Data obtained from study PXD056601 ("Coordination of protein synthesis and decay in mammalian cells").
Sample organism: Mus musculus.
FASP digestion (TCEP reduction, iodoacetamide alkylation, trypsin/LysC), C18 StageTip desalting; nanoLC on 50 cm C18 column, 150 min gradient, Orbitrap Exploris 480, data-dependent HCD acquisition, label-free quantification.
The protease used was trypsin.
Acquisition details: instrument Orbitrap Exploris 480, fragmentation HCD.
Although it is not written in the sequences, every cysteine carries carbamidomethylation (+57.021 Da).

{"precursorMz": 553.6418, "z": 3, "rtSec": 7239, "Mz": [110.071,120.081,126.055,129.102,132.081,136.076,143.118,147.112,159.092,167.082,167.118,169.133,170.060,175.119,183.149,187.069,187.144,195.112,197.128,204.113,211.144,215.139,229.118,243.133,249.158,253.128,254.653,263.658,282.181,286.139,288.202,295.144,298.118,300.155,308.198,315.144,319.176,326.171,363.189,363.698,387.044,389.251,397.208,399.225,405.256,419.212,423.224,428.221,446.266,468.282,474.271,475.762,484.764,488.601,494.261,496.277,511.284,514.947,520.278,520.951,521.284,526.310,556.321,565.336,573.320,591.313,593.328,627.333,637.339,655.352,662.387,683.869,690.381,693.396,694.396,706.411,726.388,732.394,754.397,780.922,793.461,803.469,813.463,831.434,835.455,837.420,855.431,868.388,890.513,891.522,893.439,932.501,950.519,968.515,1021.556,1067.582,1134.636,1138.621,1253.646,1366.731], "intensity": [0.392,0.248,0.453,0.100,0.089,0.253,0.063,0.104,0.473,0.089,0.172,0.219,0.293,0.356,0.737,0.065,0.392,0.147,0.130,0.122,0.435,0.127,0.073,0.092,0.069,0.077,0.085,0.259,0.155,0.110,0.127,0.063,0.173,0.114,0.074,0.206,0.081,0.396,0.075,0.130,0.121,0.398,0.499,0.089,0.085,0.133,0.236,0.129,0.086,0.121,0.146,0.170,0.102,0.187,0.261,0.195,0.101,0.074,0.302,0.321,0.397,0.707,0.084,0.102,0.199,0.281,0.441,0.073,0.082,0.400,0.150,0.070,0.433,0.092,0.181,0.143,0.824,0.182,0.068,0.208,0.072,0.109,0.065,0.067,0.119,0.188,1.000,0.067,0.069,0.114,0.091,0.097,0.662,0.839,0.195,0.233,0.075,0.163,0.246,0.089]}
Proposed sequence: WQLPLAPVFRPTPH (prob. 0.90)
Mods: none | Formula: C81H119N21O17 | Calculated monoisotopic mass: 1657.9093 Da | Intensity explained: 14% | Backbone bonds with an ion: 6 of 13 | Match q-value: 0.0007 | Measured neutral mass: 1657.904 Da | Peptide ends: one end was not made by the enzyme
Peaks accounted for: y8 = 950.52 | imm. W = 159.09 | imm. H = 110.07 | imm. F = 120.08 | b2 = 315.14 | y9 = 1021.56 | b2-NH3 = 298.12 | y8++ = 475.76 | y7-H2O = 835.46 | y9++ = 511.28 | y8-H2O = 932.50 | y2 = 253.13 | y10 = 1134.64 | y6 = 754.40